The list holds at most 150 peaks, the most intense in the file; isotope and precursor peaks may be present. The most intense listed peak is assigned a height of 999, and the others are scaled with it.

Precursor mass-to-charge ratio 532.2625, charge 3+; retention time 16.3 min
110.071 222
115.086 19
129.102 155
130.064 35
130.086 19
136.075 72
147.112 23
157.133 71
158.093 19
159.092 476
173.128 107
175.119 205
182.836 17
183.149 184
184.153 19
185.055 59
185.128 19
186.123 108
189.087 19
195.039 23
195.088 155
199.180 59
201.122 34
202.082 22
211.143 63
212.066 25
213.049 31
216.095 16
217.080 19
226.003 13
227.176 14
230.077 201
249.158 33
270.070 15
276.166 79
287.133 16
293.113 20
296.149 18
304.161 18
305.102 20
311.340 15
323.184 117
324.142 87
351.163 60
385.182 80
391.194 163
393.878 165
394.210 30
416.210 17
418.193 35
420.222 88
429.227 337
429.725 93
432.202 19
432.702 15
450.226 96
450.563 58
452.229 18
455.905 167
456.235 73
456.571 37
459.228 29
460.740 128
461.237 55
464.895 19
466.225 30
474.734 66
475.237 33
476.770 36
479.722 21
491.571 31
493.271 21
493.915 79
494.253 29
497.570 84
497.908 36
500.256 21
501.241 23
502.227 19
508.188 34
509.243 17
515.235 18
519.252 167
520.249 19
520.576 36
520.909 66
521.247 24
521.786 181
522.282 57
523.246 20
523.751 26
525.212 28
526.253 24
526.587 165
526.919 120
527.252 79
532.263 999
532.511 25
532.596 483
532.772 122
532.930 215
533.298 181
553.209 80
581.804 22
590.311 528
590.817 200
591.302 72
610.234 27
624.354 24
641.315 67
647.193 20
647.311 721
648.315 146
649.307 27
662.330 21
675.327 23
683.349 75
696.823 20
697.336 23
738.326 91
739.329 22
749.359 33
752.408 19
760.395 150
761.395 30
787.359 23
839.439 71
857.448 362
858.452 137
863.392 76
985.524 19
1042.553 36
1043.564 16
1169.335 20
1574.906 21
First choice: DNWHGKPLGAQSER (almost certain)
Molecular formula: C68H103N23O22
Mass error: +0.5 ppm
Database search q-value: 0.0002
Measured neutral mass: 1593.766 Da
Ions assigned:
110.071 → Imm-H
158.093 → y1-NH3
159.092 → Imm-W
175.119 → y1
183.149 → internal PL-CO
184.153 → internal PL-CO 13C
186.123 → internal GK
189.087 → internal SE-CO
195.088 → internal HG
202.082 → a2
211.143 → internal PL
212.066 → b2-H2O
213.049 → b2-NH3
216.095 → internal QS
217.080 → internal SE
230.077 → b2
287.133 → y2-NH3
296.149 → internal WH-CO
304.161 → y2
323.184 → internal HGK
324.142 → internal WH
391.194 → y3
393.878 → y11+++
394.210 → y11+++ 13C
418.193 → b7++
420.222 → y8-H2O++
429.227 → y8++
429.725 → y8++ 13C
455.905 → y12+++
456.235 → y12+++ 13C
456.571 → y12+++ 13C2
466.225 → b8-NH3++
474.734 → b8++
475.237 → b8++ 13C
493.271 → y9++
493.915 → y13+++
494.253 → y13+++ 13C
501.241 → y4-H2O
502.227 → y4-NH3
519.252 → y4
521.786 → y10++
526.253 → precursor-H2O+++
526.587 → precursor-NH3+++
526.919 → precursor-NH3+++ 13C
527.252 → precursor-NH3+++ 13C2
532.263 → precursor+++
532.596 → precursor+++ 13C
532.930 → precursor+++ 13C2
553.209 → b4
581.804 → y11-NH3++
590.311 → y11++
590.817 → y11++ 13C
610.234 → b5
647.311 → y6
648.315 → y6 13C
683.349 → y12++
738.326 → b6
739.329 → b6 13C
760.395 → y7
761.395 → y7 13C
839.439 → y8-H2O
857.448 → y8
858.452 → y8 13C
985.524 → y9
1042.553 → y10
1043.564 → y10 13C

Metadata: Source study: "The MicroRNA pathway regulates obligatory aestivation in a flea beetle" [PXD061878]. Material from Psylliodes chrysocephalus was analysed. The protease used was trypsin. Run on Q Exactive, fragmented with HCD.